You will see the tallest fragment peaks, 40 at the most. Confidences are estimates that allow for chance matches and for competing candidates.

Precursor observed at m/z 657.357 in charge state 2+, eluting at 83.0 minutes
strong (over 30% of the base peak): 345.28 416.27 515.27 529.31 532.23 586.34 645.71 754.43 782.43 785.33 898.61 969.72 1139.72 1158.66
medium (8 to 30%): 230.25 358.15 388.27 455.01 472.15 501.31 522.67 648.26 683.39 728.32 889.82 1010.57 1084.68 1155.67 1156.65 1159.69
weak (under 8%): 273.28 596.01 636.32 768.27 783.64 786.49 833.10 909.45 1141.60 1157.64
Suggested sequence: [+229.1629]-DAIGPVPMER
ID confidence: 99%
Formula: C54[13C]4H97N14[15N]O17S
Explained intensity: 71%
Cleavages seen: 8 of 9
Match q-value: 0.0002
Protein: Narbonolide/10-deoxymethynolide synthase PikA1 (PAPYR_8948, A0ABQ8U9J5)
Identified fragments: b1 = 345.28, a2 = 388.27, b2 = 416.27, a3 = 501.31, y4-NH3 = 515.27, b3 = 529.31, y4 = 532.23, b4 = 586.34, prec-H2O^2+ = 648.26, b5 = 683.39, y6 = 728.32, y7-NH3 = 768.27, b6 = 782.43, y7 = 785.33, y7 iso1 = 786.49, y8 = 898.61, y9 = 969.72, b8 = 1010.57, b9 = 1139.72

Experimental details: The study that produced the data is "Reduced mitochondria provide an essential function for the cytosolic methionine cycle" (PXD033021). The sample material stems from Paratrimastix pyriformis. Experimental condition: material: cells; tmt channels: differential centrifugation subcellular fractions (LOPIT). Peptides were produced with trypsin as the protease. MS instrument: Orbitrap Fusion | fragmentation: CID. The fragment scans are low resolution (about ±0.5 m/z).